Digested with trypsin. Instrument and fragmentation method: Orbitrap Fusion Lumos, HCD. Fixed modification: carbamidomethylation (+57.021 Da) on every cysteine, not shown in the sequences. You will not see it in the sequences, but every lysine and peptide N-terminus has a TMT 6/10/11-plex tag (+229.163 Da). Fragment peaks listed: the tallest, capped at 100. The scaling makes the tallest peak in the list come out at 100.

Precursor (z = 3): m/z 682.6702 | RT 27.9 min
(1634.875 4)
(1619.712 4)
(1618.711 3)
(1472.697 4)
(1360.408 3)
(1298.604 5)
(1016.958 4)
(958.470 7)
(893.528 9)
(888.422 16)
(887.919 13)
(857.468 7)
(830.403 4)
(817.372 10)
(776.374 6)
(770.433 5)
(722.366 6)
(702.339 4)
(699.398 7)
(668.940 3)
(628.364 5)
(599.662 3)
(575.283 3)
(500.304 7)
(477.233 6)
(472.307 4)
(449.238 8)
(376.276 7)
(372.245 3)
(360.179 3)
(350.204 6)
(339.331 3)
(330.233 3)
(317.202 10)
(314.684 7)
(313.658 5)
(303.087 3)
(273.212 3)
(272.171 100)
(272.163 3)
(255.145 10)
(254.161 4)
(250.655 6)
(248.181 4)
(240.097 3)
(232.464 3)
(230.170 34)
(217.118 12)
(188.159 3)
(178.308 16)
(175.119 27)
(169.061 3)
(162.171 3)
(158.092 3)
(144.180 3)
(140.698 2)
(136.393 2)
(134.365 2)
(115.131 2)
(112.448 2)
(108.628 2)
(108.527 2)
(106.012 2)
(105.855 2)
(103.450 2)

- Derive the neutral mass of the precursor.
  With 1.00728 as the proton mass, (m/z − 1.00728) × 3 = 2044.989 Da.

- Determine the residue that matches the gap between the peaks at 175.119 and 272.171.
  The gap comes to 97.052. The residue that fits is proline (P), residue mass 97.053.

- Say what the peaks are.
  y1 +R (175.119) | y2 +P (272.171) | b1 +S (317.202) | b2 +C (477.233) | b5 +PGA (702.339) | b6 +D (817.372) | b10++ (722.366) | b12++ +TD (830.403) | b13++ +D (887.919) | y1-NH3 (158.092) | y2-H2O (254.161) | y2-NH3 (255.145) | a2 (449.238) | tag ion (230.170) | b13++ isotope (888.422)

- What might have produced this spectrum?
  1. SCPGADKGPDTDDPR (99%)

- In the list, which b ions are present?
  b1, b2, b5, b6, b10, b12 and b13.

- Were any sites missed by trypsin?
  1, C-terminal to K7.

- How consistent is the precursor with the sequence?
  Referenced to the computed m/z of 682.6703, the error is -0.1 ppm.